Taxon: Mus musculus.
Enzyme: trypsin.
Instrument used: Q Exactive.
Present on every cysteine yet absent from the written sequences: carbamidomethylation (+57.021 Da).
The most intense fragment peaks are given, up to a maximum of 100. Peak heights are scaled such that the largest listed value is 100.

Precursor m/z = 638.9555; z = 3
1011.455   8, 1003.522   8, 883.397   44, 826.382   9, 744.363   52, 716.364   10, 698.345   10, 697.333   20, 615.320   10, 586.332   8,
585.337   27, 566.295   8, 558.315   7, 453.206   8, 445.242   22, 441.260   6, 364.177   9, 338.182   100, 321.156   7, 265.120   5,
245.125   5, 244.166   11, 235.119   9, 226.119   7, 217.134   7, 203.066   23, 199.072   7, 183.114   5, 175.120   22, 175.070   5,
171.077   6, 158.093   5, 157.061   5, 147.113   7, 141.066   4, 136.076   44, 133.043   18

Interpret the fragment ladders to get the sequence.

The precursor at m/z 638.9555 with charge 3+ has a neutral mass of 1913.845 Da.

Reading the y ions from the C-terminus, with water plus a proton (19.018) as the start:
y1 175.120: +156.102 = R
y2 338.182: +163.062 = Y
y3 453.206: +115.024 = D
y4 566.295: +113.089 = L/I
y5 697.333: +131.038 = M
y6 826.382: +129.049 = E
y7 883.397: +57.015 = G
y8 1011.455: +128.058 = Q
Last y -> MH+ (whole peptide): 903.40 = a gap, left open

b ladder, starting at 1.007 for a proton, read from the N-terminus:
b? 441.260: +440.253 = a gap, left open
b? 615.320: +174.060 = a gap consistent with S + S
b? 744.363: +129.043 = E

Across the two ladders, b 744.363 to the complement of y 1011.455: 160.04 = C(+57.02)

Combined: (440.253 Da)(174.060 Da)ECQGEMLDYR. These steps give only the mass of each gap. L = Leu or Ile.

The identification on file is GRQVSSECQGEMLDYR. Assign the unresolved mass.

GRQV weighs 440.250, for the gap of 440.253.
SS weighs 174.064, for the gap of 174.060.
Total: 1913.836 Da calculated, 1913.845 Da from the precursor.

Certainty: 0.99
Peaks accounted for: 133.043 [imm(C(cam))], 136.076 [imm(Y)], 157.061 [int(SS-H2O)], 158.093 [y1-NH3], 175.070 [int(SS)], 175.120 [y1], 321.156 [y2-NH3], 338.182 [y2], 441.260 [b4], 453.206 [y3], 566.295 [y4], 615.320 [b6], 697.333 [y5], 716.364 [a7], 744.363 [b7], 826.382 [y6], 883.397 [y7], 1011.455 [y8]